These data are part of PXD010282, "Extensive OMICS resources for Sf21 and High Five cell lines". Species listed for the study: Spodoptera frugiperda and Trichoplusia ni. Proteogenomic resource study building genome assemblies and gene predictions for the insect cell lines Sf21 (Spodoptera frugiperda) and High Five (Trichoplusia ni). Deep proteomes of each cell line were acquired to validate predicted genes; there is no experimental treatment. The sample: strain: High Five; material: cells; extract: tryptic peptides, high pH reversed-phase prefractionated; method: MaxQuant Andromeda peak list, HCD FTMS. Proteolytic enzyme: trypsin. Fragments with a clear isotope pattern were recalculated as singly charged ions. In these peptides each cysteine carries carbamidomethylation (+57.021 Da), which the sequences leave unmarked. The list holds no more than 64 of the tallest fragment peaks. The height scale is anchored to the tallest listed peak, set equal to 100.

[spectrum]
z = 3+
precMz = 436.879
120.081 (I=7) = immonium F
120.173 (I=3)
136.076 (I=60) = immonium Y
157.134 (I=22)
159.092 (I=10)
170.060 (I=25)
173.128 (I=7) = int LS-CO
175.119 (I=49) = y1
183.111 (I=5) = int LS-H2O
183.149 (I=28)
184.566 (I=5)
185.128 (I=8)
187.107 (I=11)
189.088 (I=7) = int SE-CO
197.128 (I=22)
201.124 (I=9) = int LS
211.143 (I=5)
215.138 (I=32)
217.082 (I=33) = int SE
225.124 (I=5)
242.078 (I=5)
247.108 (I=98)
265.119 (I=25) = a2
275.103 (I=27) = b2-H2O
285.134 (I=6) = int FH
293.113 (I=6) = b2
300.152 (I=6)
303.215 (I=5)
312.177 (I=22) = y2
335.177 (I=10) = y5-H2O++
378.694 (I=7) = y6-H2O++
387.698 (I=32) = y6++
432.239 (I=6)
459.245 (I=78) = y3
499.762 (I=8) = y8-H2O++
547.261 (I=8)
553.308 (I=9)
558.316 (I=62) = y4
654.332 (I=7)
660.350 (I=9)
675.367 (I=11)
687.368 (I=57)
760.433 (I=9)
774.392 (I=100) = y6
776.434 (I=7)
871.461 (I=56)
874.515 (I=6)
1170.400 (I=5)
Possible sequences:
* EYELSEVFHR: near certain, 99%
Chemical formula: C59H85N15O19; Monoisotopic mass: 1307.6146 Da; Bond coverage: 6 of 9; Neutral mass: 1307.615 Da; Stretches of unproven order: E1-Y2, E3-L4, S5-E6